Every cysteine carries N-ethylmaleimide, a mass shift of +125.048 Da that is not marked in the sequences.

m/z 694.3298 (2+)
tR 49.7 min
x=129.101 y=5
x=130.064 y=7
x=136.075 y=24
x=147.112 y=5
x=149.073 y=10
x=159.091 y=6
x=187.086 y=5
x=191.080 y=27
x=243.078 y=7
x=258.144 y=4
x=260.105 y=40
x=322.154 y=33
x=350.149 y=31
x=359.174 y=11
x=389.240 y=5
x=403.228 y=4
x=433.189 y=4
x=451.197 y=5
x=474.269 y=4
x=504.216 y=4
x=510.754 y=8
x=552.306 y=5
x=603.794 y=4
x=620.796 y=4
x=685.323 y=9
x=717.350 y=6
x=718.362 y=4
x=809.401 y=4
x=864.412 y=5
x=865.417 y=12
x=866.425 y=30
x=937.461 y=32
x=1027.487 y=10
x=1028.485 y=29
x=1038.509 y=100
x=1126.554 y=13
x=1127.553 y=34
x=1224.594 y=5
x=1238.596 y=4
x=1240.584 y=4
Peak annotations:
147.112 → y1
389.240 → y3
552.306 → y4
809.401 → y6
866.425 → y7
937.461 → y8
1038.509 → y9
1224.594 → y10
350.149 → b2
451.197 → b3
129.101 → y1-H2O
258.144 → y2-H2O
510.754 → y9-H2O²⁺
603.794 → y10-H2O²⁺
433.189 → b3-H2O
322.154 → a2
685.323 → parent-H2O²⁺
136.075 → imm(Y)
159.091 → imm(W)
Assignment: YWTAGQEYLEK
Match probability: 99%
Modified residues: none | Precursor mass error: -0.4 ppm | Cleavages seen: 8 of 10 | Observed mass: 1386.645 Da
Likely co-fragmented peptide: MQVYFNEAAANK/2 at m/z 693.33, with b2 260.105, b3 359.174, y4 403.228, y5 474.269, y7 717.350, y9 1027.487, y10 1126.554

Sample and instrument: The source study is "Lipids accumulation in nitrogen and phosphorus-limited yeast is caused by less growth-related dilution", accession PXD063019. Organisms in this study: Yarrowia lipolytica and Rhodotorula toruloides. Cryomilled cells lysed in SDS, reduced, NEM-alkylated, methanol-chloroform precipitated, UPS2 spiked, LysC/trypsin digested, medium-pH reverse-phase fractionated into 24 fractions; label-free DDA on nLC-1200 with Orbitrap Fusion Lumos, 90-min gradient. Sample details: strain: IFO0880; material: cells; method: label-free data-dependent acquisition, Orbitrap Fusion Lumos. Proteins were subjected to digestion with trypsin. The data were collected using HCD fragmentation.